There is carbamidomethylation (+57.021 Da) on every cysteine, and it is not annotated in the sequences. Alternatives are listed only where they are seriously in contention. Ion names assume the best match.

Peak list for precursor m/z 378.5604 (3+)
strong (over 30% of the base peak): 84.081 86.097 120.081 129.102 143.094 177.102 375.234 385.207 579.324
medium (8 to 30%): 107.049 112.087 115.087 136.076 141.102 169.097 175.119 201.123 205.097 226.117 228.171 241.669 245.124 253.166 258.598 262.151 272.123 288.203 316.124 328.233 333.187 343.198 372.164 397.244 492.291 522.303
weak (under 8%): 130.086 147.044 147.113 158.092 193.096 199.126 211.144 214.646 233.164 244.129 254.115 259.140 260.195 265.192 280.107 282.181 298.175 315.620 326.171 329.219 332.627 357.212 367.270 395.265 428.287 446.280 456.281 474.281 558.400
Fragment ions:
y2 262.151
y3 375.234
y4 522.303
y5 579.324
b2 228.171
b3 343.198
b4 456.281
y2-17 245.124
b2-17 211.144
b3-17 326.171
b6-17^2 298.175
a4 428.287
internal-KDI 357.212
internal-DIVG 385.207
internal-GFIR 474.281
immonium K-17 84.081
immonium L/I 86.097
immonium R-17 112.087
immonium F 120.081
Candidates, best first:
* VKDIVGFIRS (99%)
Molecular formula: C52H88N14O14
Mass error: -0.9 ppm
Matched intensity: 49%
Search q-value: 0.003
Observed mass: 1132.659 Da

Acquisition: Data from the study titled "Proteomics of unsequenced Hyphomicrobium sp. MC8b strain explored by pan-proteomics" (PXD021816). Sample from Hyphomicrobium sp. MC8b. Recorded for this sample: strain: MC8b; material: cells; medium: mineral minimal medium; time: exponential phase; genome: PRJEB40967. Protease: trypsin. Measurements were performed with Q Exactive HF as the instrument.